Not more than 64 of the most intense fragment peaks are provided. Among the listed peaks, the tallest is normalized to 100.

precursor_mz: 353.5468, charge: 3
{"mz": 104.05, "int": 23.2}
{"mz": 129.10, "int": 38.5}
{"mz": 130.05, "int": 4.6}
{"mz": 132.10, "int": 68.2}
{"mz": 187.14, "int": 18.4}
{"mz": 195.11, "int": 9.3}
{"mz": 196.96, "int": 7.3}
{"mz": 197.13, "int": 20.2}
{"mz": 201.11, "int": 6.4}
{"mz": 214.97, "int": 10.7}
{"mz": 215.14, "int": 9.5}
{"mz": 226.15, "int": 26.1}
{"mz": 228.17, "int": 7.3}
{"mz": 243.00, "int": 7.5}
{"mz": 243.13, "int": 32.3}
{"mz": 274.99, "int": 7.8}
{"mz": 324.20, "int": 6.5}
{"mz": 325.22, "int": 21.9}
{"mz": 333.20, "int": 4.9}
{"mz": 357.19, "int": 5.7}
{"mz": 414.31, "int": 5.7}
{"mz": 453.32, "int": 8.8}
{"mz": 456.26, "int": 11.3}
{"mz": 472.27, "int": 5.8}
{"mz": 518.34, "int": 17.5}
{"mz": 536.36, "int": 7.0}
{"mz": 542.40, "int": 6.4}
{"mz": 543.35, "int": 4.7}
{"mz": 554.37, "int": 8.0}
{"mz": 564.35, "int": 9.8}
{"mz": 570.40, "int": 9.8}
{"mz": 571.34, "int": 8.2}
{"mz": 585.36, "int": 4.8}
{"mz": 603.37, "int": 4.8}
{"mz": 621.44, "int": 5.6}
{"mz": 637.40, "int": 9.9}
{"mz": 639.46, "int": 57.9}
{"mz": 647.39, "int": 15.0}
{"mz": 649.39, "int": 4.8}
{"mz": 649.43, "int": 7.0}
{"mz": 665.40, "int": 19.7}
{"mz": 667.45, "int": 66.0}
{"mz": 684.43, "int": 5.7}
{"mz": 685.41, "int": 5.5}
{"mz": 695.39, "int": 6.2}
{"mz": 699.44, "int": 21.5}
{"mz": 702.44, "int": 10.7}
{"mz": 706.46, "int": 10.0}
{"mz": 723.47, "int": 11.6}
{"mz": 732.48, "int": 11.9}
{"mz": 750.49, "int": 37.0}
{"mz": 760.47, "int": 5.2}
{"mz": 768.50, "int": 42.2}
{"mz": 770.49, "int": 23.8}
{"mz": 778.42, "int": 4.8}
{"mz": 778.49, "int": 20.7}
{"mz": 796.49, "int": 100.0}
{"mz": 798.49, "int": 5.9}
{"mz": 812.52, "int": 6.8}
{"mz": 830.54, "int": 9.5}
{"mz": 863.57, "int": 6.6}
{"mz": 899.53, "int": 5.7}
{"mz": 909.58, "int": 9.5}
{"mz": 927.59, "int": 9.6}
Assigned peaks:
104.05 → Imm-M
132.10 → y1
201.11 → a2
243.13 → y2-H2O
325.22 → internal PKV
357.19 → b3
453.32 → internal PKVK
456.26 → b4
472.27 → internal KTIE
554.37 → internal PKVKT
585.36 → y5-H2O
603.37 → y5
667.45 → internal PKVKTI
684.43 → y6-H2O
685.41 → b6
702.44 → y6
770.49 → a7
798.49 → b7
812.52 → y7-H2O
830.54 → y7
909.58 → y8-H2O
927.59 → y8
Putative peptide: MPKVKTIEL
Match probability: 0.99
Close rivals: none
Modified residues: none
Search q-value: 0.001
Protein's organism: Homo sapiens
Neutral mass: 1057.619 Da
Order taken from the database: K5-T6

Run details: Species: Homo sapiens. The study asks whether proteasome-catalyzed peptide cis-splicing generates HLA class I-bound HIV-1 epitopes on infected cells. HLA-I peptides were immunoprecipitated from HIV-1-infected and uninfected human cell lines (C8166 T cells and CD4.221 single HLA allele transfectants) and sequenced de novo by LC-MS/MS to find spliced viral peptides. The sample: strain: C8166; material: T cell line cells; treatment: uninfected; extract: HLA class I-bound peptides (W6/32 immunoprecipitation). No digest: the peptides were measured without adding a protease. Measurements were performed with Orbitrap Fusion Lumos as the instrument.